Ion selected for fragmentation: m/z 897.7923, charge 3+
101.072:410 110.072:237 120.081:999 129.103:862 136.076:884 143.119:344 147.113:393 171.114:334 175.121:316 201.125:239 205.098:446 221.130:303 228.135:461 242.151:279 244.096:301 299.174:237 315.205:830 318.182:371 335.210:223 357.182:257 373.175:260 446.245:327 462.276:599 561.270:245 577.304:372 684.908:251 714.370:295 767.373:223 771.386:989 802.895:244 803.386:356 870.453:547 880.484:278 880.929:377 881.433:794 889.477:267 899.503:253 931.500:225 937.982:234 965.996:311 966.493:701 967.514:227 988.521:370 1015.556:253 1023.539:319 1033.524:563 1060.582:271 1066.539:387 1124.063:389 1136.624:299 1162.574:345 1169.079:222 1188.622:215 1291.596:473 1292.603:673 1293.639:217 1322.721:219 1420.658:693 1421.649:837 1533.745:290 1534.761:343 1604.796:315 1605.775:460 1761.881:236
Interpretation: FGLQDSLGIGVAIEEEYVGHDFPAK
Posterior probability: 0.99
Next best: none found
Theoretical neutral mass: 2690.3228 Da
Cleavages seen: 20 of 24
Organism: Nitratidesulfovibrio vulgaris
Precursor neutral mass: 2690.355 Da
Stretches of unproven order: F1-G2, S6-L7, G8-I9, P23-A24
Labelled peaks:
m/z 101.072: immonium Q
m/z 110.072: immonium H
m/z 120.081: immonium F
m/z 129.103: y1-H2O
m/z 136.076: immonium Y
m/z 143.119: int GL-CO
m/z 147.113: y1
m/z 171.114: int GL
m/z 201.125: y2-NH3
m/z 205.098: b2
m/z 228.135: int GIG
m/z 242.151: int LQ
m/z 244.096: int QD
m/z 299.174: int GLQ
m/z 315.205: y3
m/z 318.182: b3
m/z 357.182: int LQD
m/z 373.175: int DSLG
m/z 446.245: b4
m/z 462.276: y4
m/z 561.270: b5
m/z 577.304: y5
m/z 714.370: y6
m/z 767.373: y13 2+
m/z 771.386: y7
m/z 802.895: y14 2+
m/z 870.453: y8
m/z 880.929: y16 2+
m/z 881.433: y16 2+ iso1
m/z 931.500: b9
m/z 965.996: y18 2+
m/z 966.493: y18 2+ iso1
m/z 988.521: b10
m/z 1033.524: y9
m/z 1162.574: y10
m/z 1291.596: y11
m/z 1292.603: y11 iso1
m/z 1420.658: y12
m/z 1533.745: y13
m/z 1534.761: y13 iso1
m/z 1604.796: y14

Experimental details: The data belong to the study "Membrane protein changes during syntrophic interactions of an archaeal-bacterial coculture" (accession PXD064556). Organisms in this study: Nitratidesulfovibrio vulgaris str. Hildenborough and Methanococcus maripaludis S2. Proteins were proteolysed with trypsin. Note that the data were acquired on Orbitrap Exploris 480 with HCD fragmentation.